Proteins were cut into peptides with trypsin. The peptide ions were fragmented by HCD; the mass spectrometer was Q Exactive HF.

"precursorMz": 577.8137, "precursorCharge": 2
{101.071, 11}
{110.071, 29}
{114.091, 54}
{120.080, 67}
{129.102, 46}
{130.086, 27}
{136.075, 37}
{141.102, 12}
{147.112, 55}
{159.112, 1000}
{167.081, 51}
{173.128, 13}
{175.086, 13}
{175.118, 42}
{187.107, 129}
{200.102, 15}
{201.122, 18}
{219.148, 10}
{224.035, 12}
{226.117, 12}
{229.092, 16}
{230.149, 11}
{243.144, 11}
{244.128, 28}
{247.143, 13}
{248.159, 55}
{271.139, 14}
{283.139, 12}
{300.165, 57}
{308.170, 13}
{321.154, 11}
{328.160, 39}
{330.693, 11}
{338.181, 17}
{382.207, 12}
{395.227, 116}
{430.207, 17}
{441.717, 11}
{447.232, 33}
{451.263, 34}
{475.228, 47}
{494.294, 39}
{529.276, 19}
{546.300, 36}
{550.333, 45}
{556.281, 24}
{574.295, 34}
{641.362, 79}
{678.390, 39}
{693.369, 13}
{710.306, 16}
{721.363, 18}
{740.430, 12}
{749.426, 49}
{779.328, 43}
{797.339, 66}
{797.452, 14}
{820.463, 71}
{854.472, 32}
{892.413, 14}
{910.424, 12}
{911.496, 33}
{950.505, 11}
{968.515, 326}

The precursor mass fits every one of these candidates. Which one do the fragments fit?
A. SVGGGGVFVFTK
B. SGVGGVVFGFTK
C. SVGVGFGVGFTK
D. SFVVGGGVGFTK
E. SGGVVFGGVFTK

A
Tally of matched b and y ions: 12 for A, 7 for B, 7 for C, 3 for D and 5 for E.

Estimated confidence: 99%
Matched peaks: 120.080: imm. F, 129.102: y1-H2O, 130.086: y1-NH3, 147.112: y1, 159.112: a2, 187.107: b2, 219.148: internal VF-CO, 226.117: b3-H2O, 229.092: internal GGGG, 230.149: y2-H2O, 244.128: b3, 247.143: internal VF, 248.159: y2, 271.139: internal VGGG, 283.139: b4-H2O, 395.227: y3, 494.294: y4, 641.362: y5, 740.430: y6, 797.452: y7, 854.472: y8, 911.496: y9, 950.505: y10-H2O, 968.515: y10
Looks chimeric with: LGHSAEDSIAAQVLYR, charge 3, m/z 577.30; its peaks: 175.118: y1, 308.170: b3, 338.181: y2, 451.263: y3, 550.333: y4, 678.390: y5, 710.306: b7, 749.426: y6, 797.339: b8, 820.463: y7, 910.424: b9